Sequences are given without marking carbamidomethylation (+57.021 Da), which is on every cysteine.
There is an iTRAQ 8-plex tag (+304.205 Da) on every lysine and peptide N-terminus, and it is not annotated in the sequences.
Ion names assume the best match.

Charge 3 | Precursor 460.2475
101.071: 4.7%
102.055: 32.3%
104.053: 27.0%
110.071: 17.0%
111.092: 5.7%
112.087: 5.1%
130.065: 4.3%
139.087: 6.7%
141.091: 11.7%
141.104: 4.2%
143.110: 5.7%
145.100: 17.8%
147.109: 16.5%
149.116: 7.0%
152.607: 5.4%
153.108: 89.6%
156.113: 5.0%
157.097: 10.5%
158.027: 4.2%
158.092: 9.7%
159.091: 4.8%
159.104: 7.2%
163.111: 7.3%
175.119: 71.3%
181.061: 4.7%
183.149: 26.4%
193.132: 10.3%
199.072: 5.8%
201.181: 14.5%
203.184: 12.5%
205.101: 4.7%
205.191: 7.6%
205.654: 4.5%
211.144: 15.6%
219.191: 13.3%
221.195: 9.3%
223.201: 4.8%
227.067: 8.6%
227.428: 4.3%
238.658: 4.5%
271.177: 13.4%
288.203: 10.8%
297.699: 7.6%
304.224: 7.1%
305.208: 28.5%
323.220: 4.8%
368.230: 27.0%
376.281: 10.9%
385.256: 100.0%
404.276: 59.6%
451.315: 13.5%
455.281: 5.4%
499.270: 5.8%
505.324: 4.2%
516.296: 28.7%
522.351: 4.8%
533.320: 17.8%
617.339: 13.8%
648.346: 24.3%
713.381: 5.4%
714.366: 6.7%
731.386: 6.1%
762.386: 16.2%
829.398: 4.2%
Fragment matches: 102.055 (E immonium); 104.053 (M immonium); 112.087 (R-NH3 immonium); 158.092 (y1-NH3); 175.119 (y1); 183.149 (int PI-CO); 193.132 (y3 2+); 211.144 (int PI); 271.177 (y2-NH3); 288.203 (y2); 368.230 (y3-NH3); 376.281 (a1); 385.256 (y3); 404.276 (b1); 499.270 (y4-NH3); 505.324 (a2); 516.296 (y4); 533.320 (b2); 617.339 (y5); 648.346 (b3); 713.381 (y6-H2O); 714.366 (y6-NH3); 731.386 (y6); 762.386 (b4)
Hits:
  VEDNTMPIR (99%)
Modified residues: only the fixed ones
Elemental formula: C51[13C]7H99N16[15N]O19S
Explained intensity: 57%
Precursor neutral mass: 1377.721 Da
Order not fixed by the main ion series: none

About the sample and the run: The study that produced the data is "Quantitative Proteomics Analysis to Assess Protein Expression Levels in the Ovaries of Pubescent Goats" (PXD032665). Organism(s): Capra hircus. Conditions of this sample: strain: Anhui white goat; material: ovary; itraq mix: prepubertal and pubertal ovaries. Protease for the digest: trypsin. Spectra from Q Exactive HF.